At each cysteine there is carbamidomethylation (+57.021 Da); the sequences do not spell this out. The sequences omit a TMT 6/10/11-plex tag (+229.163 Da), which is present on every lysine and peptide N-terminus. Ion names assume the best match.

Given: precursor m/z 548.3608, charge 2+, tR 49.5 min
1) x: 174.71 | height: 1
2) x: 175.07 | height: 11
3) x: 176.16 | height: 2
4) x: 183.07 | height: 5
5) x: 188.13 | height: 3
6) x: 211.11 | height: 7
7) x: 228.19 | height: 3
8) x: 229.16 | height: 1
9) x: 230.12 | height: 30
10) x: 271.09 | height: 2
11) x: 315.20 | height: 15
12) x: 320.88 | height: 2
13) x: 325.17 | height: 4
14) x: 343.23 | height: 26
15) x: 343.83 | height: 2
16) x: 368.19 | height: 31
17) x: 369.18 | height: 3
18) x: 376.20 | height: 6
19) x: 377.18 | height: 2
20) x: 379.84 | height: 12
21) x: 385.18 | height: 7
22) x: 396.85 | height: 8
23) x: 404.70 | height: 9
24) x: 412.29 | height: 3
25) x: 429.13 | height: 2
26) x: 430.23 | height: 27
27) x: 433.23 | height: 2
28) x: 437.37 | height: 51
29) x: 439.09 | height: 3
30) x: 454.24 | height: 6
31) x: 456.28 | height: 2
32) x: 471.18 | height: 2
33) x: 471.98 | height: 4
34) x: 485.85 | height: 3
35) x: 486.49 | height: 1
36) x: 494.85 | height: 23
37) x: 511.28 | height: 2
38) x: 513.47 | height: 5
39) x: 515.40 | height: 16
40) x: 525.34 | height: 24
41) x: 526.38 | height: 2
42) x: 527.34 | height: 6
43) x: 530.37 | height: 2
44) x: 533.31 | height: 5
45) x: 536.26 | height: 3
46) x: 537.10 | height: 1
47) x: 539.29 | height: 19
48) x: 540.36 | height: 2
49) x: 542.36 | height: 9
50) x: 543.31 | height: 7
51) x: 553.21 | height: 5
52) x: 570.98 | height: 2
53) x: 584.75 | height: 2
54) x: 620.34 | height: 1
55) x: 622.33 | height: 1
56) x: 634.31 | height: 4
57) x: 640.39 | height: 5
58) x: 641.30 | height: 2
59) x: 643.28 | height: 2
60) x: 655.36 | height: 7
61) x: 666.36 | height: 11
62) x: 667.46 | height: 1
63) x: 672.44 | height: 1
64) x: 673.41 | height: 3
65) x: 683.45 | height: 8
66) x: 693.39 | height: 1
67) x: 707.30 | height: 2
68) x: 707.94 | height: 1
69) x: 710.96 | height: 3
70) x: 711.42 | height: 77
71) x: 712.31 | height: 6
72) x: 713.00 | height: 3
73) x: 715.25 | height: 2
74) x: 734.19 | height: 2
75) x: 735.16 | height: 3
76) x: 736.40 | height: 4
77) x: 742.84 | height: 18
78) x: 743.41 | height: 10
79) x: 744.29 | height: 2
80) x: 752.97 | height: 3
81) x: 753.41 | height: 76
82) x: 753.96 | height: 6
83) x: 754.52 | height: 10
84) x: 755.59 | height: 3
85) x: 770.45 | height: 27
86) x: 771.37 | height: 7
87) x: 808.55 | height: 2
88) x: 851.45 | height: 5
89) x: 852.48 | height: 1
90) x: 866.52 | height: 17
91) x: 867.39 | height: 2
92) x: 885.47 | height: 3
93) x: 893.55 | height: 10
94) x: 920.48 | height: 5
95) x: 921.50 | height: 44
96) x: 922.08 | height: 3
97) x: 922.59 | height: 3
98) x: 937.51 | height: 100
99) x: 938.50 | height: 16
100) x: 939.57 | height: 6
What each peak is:
175.07  y1
385.18  y3
456.28  y4
553.21  y5
666.36  y6
753.41  y7
343.23  b1
430.23  b2
640.39  b4
711.42  b5
921.50  b7
536.26  y5-NH3
736.40  y7-NH3
412.29  b2-H2O
525.34  b3-H2O
315.20  a1
515.40  a3
683.45  a5
893.55  a7
368.19  y3-NH3 or y7-H2O^2+
539.29  prec-H2O^2+
526.38  b3-H2O 13C
537.10  y5-NH3 13C
641.30  b4 13C
667.46  y6 13C
712.31  b5 13C
Likeliest peptide: ISLPAPLR 99%
PTMs: only the fixed ones | Chemical formula: C48[13C]4H91N12[15N]O12 | Calculated monoisotopic mass: 1094.7015 Da | Precursor error: +5.1 ppm | Matched intensity: 45% | Protein: Anaerobic glycerol-3-phosphate dehydrogenase subunit A (glpA, P0A9C1) | Location: 401-408 | Species: Escherichia coli | Peptide ends: one end was not made by the enzyme | Order not fixed by the main ion series: P6-L7

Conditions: The origin of the sample is Escherichia coli. Experimental condition: strain: DH5-alpha; material: cell lysate digest; medium: LB broth. Proteolysis was carried out with trypsin. Instrument and fragmentation method: Orbitrap Fusion, CID. Low-resolution MS/MS; allow 0.5 m/z on fragment masses.